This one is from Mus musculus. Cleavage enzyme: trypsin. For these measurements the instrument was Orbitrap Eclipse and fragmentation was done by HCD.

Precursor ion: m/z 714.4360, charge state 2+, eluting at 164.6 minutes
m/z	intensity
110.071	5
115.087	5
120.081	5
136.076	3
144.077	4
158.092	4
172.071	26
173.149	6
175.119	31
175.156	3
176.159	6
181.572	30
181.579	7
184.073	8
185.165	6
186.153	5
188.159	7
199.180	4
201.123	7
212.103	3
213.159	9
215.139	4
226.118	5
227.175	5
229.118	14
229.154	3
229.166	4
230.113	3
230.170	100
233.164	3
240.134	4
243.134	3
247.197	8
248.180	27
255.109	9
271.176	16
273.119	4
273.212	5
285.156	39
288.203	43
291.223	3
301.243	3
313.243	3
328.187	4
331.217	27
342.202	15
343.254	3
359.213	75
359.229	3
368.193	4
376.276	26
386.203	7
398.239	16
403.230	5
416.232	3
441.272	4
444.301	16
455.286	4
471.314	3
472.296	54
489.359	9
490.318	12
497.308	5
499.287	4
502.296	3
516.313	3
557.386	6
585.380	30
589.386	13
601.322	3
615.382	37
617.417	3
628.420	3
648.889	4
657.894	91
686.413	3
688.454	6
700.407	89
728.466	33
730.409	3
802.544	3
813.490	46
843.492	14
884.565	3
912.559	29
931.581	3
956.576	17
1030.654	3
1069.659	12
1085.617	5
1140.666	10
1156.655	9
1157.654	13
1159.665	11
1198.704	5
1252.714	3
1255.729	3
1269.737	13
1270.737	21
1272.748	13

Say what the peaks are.
288.20 (y2 +RI) | 403.23 (y3 +D) | 516.31 (y4 +L) | 615.38 (y5 +V) | 728.47 (y6 +L) | 843.49 (y7 +D) | 956.58 (y8 +I) | 1069.66 (y9 +I) | 359.21 (b1 +[+229.1629]-E) | 472.30 (b2 +I) | 585.38 (b3 +I) | 700.41 (b4 +D) | 813.49 (b5 +L) | 912.56 (b6 +V) | 1140.67 (b8 +LD) | 648.89 (b9(2+) +R) | 271.18 (y2-NH3) | 386.20 (y3-NH3) | 499.29 (y4-NH3) | 331.22 (a1) | 444.30 (a2) | 557.39 (a3) | 884.57 (a6) | 185.17 (int. LV-CO) | 199.18 (int. II-CO) | 201.12 (int. ID-CO) | 213.16 (int. LV) | 227.18 (int. II) | 229.12 (int. ID) | 328.19 (int. DLV) | 342.20 (int. IID) | 441.27 (int. IDLV) | 455.29 (int. IIDL) | 230.17 (cleaved tag)

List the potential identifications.
1) [+229.1629]-EIIDLVLDRI (confidence 0.99)

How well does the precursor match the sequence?
From the calculated m/z, 714.4372, an error of -1.7 ppm follows.

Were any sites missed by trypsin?
Missed sites: 1, after R9.

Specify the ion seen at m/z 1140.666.
The signal at m/z 1140.666 corresponds to b8, namely the first 8 residues (EIIDLVLD), charge 1+.